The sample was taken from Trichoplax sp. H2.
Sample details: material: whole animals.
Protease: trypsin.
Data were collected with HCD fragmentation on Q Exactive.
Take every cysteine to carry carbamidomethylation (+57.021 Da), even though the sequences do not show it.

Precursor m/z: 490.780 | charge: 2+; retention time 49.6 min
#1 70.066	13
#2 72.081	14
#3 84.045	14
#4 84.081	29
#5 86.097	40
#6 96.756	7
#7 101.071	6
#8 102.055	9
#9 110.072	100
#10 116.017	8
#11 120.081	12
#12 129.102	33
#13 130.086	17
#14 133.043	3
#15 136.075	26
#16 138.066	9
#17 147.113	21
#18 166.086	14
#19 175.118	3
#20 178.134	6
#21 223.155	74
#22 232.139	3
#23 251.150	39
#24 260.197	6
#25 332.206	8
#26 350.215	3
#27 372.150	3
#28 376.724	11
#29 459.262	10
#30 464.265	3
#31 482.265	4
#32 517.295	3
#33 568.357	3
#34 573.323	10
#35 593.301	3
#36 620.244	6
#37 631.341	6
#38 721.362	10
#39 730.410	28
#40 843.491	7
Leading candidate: HIVNEQLK - very strong, 99%
Modified residues: none | Monoisotopic mass: 979.5451 Da | Share of listed intensity explained: 77% | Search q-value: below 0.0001 | Protein match: Enhancer of mRNA-decapping protein 4 WD40 repeat region domain-containing protein (TRIADDRAFT_59925, B3S6T8) | Position in protein: 965-972 | Order taken from the database: none
Marked peaks:
72.081	imm V
84.045	imm E-H2O
84.081	imm K-NH3
86.097	imm L/I
101.071	imm Q
102.055	imm E
110.072	imm H
129.102	y1-H2O+
130.086	y1-NH3+
147.113	y1+
223.155	a2+
251.150	b2+
260.197	y2+
332.206	b3-H2O+
350.215	b3+
372.150	internal NEQ
464.265	b4+
482.265	parent-NH3++
517.295	y4+
593.301	b5+
631.341	y5+
721.362	b6+
730.410	y6+
843.491	y7+